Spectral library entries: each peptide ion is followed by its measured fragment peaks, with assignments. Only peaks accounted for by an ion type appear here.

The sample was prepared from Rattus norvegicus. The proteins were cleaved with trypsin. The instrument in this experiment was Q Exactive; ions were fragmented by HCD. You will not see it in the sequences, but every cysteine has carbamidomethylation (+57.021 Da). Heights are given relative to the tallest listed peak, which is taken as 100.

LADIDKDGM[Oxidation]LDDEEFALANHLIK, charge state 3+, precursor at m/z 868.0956
147.1127 [58] [y1]
157.1334 [75] [a2]
185.1289 [76] [b2]
187.1441 [100] [y3^2]
260.1964 [26] [y2]
300.1567 [78] [b3]
365.1919 [18] [internal NHL]
624.3849 [25] [y5]
695.4183 [81] [y6]
749.3724 [37] [y13-NH3^2]
808.5101 [77] [y7]
879.5463 [79] [y8]
1026.6198 [68] [y9]
1155.6508 [29] [y10]
1576.6569 [22] [b14]
Assignment confidence: very strong

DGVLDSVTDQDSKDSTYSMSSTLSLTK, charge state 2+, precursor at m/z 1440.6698
248.1604 [46] [y2]
272.1243 [83] [b3]
385.2115 [38] [b4]
448.2759 [100] [y4]
587.2763 [41] [b6]
686.3436 [48] [b7]
787.3848 [52] [b8]
836.4738 [60] [y8]
1054.5394 [91] [y10]
1098.0150 [48] [y20^2]
1191.0532 [42] [y22^2]
1217.6132 [38] [y11]
1405.6730 [95] [y13]
1432.1804 [35] [precursor-NH3^2]
1475.6603 [68] [b14]
1520.7209 [60] [y14]
1735.8311 [74] [y16]
Assignment confidence: very strong

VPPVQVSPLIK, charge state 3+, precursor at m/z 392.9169
147.1124 [100] [y1]
169.1334 [66] [a2]
197.1290 [41] [b2]
211.1438 [70] [internal PL]
260.1971 [42] [y2]
294.1832 [53] [b3]
298.1765 [22] [internal SPL]
422.2379 [30] [internal PPVQ]
470.3324 [65] [y4]
521.3080 [49] [b5]
557.3646 [22] [y5]
Assignment confidence: very strong

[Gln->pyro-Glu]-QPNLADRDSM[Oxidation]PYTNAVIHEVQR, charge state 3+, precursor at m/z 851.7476
158.0935 [8] [y1-NH3]
175.1193 [34] [y1]
201.1232 [7] [internal EV-CO]
216.0984 [7] [internal TN]
229.1175 [7] [internal EV]
287.1375 [10] [internal TNA]
303.1743 [7] [y2]
323.1360 [37] [b3]
326.1680 [7] [y5-NH3^2]
334.6744 [8] [y5^2]
344.1597 [18] [internal PYT-H2O]
362.1725 [15] [internal PYT]
402.2437 [10] [y3]
408.2247 [23] [a4]
436.2204 [14] [b4]
531.2891 [31] [y4]
668.3461 [66] [y5]
778.3804 [8] [b7]
781.4313 [69] [y6]
837.3664 [13] [b15^2]
880.4960 [37] [y7]
893.4120 [12] [b8]
951.5319 [23] [y8]
980.4487 [21] [b9]
1063.4827 [19] [b10-CH4SO]
1065.5839 [35] [y9]
1109.4824 [9] [b10-H2O]
1127.4784 [100] [b10]
1166.6301 [47] [y10]
1387.5974 [10] [b12]
1426.7354 [16] [y12]
Assignment confidence: very strong